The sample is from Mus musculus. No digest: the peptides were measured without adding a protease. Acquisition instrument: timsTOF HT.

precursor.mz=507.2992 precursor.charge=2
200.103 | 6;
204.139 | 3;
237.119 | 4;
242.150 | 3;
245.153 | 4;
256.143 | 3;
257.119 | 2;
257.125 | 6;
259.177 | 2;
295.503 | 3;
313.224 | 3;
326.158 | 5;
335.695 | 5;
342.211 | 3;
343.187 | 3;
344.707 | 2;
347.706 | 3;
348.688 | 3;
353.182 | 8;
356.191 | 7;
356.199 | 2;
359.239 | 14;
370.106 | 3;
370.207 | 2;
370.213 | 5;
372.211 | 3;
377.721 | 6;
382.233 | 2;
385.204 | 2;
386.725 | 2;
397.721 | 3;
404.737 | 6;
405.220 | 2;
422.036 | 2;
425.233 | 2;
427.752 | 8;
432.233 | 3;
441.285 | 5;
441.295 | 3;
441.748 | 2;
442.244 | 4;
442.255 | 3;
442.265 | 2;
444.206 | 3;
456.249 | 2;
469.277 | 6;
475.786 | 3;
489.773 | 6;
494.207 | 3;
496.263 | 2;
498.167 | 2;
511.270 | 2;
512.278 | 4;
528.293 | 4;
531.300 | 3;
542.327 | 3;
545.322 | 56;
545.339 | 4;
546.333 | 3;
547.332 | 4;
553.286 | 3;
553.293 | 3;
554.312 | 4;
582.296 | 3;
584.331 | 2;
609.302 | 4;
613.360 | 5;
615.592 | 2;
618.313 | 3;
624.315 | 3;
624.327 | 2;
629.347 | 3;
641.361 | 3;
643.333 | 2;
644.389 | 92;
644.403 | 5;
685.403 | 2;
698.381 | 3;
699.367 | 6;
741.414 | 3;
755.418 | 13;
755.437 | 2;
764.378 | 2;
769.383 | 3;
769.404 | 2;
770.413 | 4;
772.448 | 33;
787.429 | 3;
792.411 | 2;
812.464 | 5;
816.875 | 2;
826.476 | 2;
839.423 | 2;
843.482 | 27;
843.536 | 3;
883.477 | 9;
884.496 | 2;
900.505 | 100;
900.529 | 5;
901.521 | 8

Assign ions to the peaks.
* 359.239 = y(3)
* 545.322 = y(4)
* 644.389 = y(5)
* 772.448 = y(6)
* 386.725 = y(6)^2+
* 843.482 = y(7)
* 900.505 = y(8)
* 242.150 = b(3)
* 370.207 = b(4)
* 469.277 = b(5)
* 441.748 = b(8)^2+
* 342.211 = y(3)-NH3
* 528.293 = y(4)-NH3
* 755.418 = y(6)-NH3
* 883.477 = y(8)-NH3
* 442.244 = y(8)-NH3^2+
* 353.182 = b(4)-NH3
* 397.721 = b(7)-NH3^2+
* 441.285 = a(5)
* 200.103 = int AQ
* 257.125 = int GAQ
* 343.187 = int WR
* 356.191 = int GAQV
* 442.255 = int VWR

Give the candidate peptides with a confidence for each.
IGAQVWRAL
Probability correct: 0.99

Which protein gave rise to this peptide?
Complement component C8 beta chain (C8b, Q8BH35), residues 3 to 11.